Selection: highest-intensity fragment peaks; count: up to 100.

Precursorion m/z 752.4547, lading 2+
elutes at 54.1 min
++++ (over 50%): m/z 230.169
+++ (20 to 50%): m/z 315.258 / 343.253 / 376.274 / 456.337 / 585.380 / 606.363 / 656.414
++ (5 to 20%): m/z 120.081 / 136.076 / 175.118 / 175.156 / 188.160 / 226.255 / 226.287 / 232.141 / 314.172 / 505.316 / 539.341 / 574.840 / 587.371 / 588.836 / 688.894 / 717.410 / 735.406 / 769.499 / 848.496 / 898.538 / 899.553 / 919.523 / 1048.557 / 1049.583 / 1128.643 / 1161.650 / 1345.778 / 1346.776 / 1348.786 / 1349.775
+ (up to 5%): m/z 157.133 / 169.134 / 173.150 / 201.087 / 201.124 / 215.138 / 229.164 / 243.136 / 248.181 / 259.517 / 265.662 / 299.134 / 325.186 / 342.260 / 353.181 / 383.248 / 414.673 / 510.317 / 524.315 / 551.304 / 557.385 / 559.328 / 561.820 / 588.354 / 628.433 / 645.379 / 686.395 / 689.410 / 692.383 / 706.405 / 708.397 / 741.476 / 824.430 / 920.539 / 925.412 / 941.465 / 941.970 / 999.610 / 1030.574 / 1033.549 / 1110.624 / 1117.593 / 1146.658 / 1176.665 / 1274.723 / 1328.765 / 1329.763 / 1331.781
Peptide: [+229.1629]-ILEALETEK[+229.1629]
Confidence: secure
Could also be: none
Mods: a TMT 6/10/11-plex tag on the N-terminus and a TMT 6/10/11-plex tag on K9; Error: -0.9 ppm; Matched intensity: 57%; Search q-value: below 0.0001; Neutral mass: 1502.895 Da
Peaks accounted for: 230.169 [intact tag]; 376.274 [y1+]; 343.253 [b1+]; 315.258 [a1+]; 585.380 [b3+]; 656.414 [b4+]; 456.337 [b2+]; 606.363 [y3+]; 919.523 [y6+]; 1161.650 [y8+]; 735.406 [y4+]; 769.499 [b5+]; 1048.557 [y7+]; 898.538 [b6+]; 505.316 [y2+]; 848.496 [y5+]; 314.172 [internal LEA]; 557.385 [a3+]; 588.354 [y3-H2O+]; 1110.624 [b8-H2O+]; 201.087 [internal EA]

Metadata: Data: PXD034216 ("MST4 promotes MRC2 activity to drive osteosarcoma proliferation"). Sample origin: Homo sapiens. Conditions of this sample: strain: SaOS-2; material: osteosarcoma cells; tmt mix: MST4 overexpression and empty vector control, three replicates each. Proteolysis was carried out with trypsin. Acquisition: HCD on Orbitrap Fusion.